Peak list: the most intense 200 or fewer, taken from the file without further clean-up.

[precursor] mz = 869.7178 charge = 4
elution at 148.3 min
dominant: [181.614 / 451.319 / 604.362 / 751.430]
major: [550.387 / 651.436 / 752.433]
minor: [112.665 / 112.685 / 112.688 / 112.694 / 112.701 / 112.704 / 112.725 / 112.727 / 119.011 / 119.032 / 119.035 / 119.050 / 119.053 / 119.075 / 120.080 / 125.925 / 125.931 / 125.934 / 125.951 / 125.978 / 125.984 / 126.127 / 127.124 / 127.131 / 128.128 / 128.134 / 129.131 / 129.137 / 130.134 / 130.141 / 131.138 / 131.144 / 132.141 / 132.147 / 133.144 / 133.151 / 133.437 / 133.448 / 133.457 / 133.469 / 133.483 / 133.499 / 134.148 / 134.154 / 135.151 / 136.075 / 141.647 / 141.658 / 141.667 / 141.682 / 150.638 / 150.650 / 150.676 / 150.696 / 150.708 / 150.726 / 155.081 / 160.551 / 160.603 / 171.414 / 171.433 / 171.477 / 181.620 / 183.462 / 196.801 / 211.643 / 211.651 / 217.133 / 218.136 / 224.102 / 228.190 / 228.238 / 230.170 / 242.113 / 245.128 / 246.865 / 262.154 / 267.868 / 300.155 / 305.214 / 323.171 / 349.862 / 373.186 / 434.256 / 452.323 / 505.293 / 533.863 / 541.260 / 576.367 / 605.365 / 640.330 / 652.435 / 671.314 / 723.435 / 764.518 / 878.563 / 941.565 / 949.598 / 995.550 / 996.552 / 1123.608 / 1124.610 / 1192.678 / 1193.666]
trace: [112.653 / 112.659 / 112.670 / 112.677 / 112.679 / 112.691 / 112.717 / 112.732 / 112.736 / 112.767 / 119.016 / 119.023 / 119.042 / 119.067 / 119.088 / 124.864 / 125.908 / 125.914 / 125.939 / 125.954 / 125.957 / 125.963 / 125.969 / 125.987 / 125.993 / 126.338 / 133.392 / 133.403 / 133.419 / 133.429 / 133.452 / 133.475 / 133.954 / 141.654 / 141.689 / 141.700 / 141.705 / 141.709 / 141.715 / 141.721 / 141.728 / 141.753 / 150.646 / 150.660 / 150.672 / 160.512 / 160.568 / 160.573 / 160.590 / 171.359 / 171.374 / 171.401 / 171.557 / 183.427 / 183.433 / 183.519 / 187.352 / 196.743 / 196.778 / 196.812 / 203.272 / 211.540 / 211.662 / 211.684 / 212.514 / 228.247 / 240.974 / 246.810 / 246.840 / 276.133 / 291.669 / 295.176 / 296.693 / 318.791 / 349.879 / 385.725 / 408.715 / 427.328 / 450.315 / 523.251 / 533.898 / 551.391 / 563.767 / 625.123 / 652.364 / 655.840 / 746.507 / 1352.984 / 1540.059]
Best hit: (+304.21)-EAVFPFQPGSVAEVC(+57.02)ITFDQANLTVK(+304.21) - 0.99
Formula: C146[13C]14H249N33[15N]4O46S
Precursor error: +1.9 ppm
Protein's organism: Homo sapiens
Neutral mass: 3474.842 Da
Order not shown by the fragments: P5-F6, P8-F18, D19-Q20
Fragment matches:
F immonium	120.080
tag reporter	126.127
tag reporter	127.124
tag reporter	127.131
tag reporter	128.128
tag reporter	128.134
tag reporter	129.131
tag reporter	129.137
tag reporter	130.134
tag reporter	130.141
tag reporter	131.138
tag reporter	131.144
tag reporter	132.141
tag reporter	132.147
tag reporter	133.144
tag reporter	133.151
tag reporter	134.148
tag reporter	134.154
tag reporter	135.151
PGS-H2O internal	224.102
PGS internal	242.113
VAE internal	300.155
cleaved tag	305.214
PFQ internal	373.186
b1+	434.256
y1+	451.319
y1+ iso1	452.323
b2+	505.293
PGSVAE internal	541.260
y2+	550.387
y2+ iso1	551.391
a3+	576.367
b3+	604.362
b3+ iso1	605.365
y3+	651.436
y3+ iso1	652.435
a4+	723.435
y4-H2O+	746.507
b4+	751.430
b4+ iso1	752.433
y4+	764.518
y5+	878.563
y6+	949.598
b6+	995.550
b6+ iso1	996.552
b7+	1123.608
b7+ iso1	1124.610
y8+	1192.678

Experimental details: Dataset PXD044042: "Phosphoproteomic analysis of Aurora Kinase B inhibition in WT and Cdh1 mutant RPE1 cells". The sample was prepared from Homo sapiens. Recorded for this sample: strain: RPE1; material: cells; tmt mix: wild type and Cdh1 mutant, barasertib and untreated. The sample was digested using trypsin. Peptides were fragmented with HCD and the spectra were recorded on Orbitrap Eclipse.